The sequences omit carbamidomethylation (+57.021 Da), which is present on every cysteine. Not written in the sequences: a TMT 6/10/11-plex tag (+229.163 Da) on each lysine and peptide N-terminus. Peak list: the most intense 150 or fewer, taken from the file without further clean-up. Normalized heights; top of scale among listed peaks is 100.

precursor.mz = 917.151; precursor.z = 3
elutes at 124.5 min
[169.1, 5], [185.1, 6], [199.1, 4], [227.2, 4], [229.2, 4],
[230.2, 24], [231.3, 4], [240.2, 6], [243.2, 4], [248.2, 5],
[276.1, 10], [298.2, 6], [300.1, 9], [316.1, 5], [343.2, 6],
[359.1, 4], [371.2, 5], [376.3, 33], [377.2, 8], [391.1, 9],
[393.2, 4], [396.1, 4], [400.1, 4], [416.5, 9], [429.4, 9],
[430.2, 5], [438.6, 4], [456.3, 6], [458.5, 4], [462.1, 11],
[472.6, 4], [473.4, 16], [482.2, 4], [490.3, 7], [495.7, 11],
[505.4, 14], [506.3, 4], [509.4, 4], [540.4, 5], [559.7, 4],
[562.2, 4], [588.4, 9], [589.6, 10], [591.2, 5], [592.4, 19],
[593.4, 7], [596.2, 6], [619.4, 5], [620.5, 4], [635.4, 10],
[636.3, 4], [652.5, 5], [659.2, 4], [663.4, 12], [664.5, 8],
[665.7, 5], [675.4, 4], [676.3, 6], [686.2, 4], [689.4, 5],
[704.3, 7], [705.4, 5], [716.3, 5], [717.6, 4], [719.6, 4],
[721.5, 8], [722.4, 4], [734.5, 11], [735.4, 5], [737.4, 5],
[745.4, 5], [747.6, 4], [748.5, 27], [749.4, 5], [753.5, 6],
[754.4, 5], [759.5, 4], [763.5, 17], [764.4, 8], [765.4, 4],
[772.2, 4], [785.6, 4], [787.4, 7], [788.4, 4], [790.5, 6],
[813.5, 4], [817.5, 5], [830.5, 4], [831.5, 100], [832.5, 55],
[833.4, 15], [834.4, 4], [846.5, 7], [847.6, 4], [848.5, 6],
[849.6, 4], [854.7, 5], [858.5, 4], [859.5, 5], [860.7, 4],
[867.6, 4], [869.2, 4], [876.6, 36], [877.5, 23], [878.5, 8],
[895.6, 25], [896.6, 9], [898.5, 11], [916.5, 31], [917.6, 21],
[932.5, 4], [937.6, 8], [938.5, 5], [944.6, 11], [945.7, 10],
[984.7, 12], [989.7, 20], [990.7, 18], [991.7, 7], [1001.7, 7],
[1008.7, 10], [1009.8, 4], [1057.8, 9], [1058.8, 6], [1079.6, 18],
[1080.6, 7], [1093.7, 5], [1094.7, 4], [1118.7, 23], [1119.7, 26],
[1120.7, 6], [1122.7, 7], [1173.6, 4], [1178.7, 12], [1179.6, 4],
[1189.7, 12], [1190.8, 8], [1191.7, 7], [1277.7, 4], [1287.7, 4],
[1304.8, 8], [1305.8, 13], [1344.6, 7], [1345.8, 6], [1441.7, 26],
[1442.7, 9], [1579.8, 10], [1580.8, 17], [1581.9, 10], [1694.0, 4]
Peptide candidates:
1. PYEGSILEADCDILIPAASEK - very strong, 99%
Mods: only the fixed ones
Theoretical neutral mass: 2748.4297 Da
Intensity explained: 39%
Bond coverage: 17 of 20
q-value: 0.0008
Source protein: Glutamate dehydrogenase 1, mitochondrial (GLUD1, P00367)
Protein positions: 366-386
Precursor neutral mass: 2748.431 Da
Assignments: 831.5 = y6, 832.5 = y6 iso1, 876.6 = b6, 376.3 = y1, 877.5 = b6 iso1, 1118.7 = b8, 989.7 = b7, 592.4 = y3, 1079.6 = b18^2, 763.5 = b5, 505.4 = y2, 663.4 = y4, 1178.7 = b20-H2O^2, 1189.7 = b9, 944.6 = y7, 734.5 = y5, 1008.7 = b16^2, 1579.8 = b12, 1057.8 = y8, 416.5 = y6^2, 764.4 = b5 iso1, 937.6 = y15^2, 1190.8 = b9 iso1, 377.2 = y1 iso1, 1304.8 = b10, 490.3 = b2, 593.4 = y3 iso1, 1058.8 = y8 iso1, 619.4 = b3, 745.4 = b5-H2O, 506.3 = y2 iso1, 858.5 = b6-H2O, 813.5 = y6-H2O

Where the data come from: Origin (species): Homo sapiens. The proteins had been digested by trypsin. Instrument and fragmentation method: Orbitrap Fusion, HCD. The fragment scans are low resolution (about ±0.5 m/z).